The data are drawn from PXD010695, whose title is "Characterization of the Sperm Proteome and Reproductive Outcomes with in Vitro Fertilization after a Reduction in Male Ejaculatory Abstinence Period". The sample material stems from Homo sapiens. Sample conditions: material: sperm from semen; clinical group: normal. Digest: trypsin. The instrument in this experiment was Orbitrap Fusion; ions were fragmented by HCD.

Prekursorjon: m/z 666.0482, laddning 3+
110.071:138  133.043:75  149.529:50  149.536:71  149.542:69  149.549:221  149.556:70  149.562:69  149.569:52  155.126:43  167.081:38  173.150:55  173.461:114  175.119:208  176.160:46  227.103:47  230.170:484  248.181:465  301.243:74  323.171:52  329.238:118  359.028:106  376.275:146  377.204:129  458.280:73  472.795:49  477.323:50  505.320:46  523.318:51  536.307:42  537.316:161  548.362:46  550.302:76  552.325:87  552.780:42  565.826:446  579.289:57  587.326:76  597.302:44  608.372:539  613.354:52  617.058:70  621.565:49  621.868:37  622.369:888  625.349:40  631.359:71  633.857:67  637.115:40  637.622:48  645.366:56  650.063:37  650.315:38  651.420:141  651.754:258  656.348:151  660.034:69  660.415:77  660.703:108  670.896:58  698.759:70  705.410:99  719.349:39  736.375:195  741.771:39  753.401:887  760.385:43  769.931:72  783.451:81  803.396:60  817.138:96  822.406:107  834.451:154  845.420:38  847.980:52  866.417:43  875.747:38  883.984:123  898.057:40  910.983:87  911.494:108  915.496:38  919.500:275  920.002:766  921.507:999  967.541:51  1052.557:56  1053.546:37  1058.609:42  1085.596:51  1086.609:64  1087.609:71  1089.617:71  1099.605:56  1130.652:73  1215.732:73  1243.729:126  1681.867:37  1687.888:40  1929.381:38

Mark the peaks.
175.119 = y1 +R | 656.348 = y5 | 753.401 = y6 +P | 377.204 = y6++ | 1052.557 = y9 +EGI | 705.410 = y10++ +K[+229.1629] | 769.931 = y11++ +E | 834.451 = y12++ +E | 329.238 = b1 +[+229.1629]-V | 458.280 = b2 +E | 587.326 = b3 +E | 472.795 = b4++ +K[+229.1629] | 537.316 = b5++ +E | 1130.652 = b6 +G | 565.826 = b6++ | 1243.729 = b7 +I | 622.369 = b7++ | 670.896 = b8++ +P | 783.451 = b10++ +PQ | 736.375 = y6-NH3 | 301.243 = a1 | 1215.732 = a7 | 323.171 = int. PPQ | 579.289 = int. PPQQQ | 230.170 = cleaved tag

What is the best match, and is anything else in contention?
[+229.1629]-VEEK[+229.1629]EGIPPQQQR
P(correct): 0.99

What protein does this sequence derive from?
Ubiquitin-like protein NEDD8 (NEDD8, Q15843), residues 30 to 42.

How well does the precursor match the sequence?
The error is +3.6 ppm relative to the theoretical m/z of 666.0458.

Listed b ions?
b1, b2, b3, b4, b5, b6, b7, b8 and b10.